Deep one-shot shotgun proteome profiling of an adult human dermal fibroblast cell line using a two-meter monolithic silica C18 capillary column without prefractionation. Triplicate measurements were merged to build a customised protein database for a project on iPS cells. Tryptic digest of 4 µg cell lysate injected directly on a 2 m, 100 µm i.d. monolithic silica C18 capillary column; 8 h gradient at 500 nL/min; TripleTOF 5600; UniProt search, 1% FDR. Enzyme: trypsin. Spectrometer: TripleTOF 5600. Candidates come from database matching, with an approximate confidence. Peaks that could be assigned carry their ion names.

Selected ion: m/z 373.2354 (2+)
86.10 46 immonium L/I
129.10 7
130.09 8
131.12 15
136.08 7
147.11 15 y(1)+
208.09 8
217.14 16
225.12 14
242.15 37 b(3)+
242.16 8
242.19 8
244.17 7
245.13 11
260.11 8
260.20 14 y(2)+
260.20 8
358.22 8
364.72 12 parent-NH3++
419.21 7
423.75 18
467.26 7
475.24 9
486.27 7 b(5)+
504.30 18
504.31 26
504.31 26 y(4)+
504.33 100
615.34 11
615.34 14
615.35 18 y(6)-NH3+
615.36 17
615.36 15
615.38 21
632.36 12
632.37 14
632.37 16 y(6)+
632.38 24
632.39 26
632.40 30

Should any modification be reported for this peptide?
No, none.

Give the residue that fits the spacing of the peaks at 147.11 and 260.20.
Observed difference: 113.09. Matching residue: leucine or isoleucine (L/I). Residue mass: 113.08.

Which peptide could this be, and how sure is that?
LAGPFLK
Estimated confidence: 0.90

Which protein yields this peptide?
F-BAR and double SH3 domains protein 1 (FCHSD1, Q86WN1), residues 60 to 66.

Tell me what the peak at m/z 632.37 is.
The peak at m/z 632.37 is assigned to y(6)+, which represents the last 6 residues (AGPFLK), charge 1+.

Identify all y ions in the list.
y1, y2, y4 and y6.

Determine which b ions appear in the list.
b3 and b5.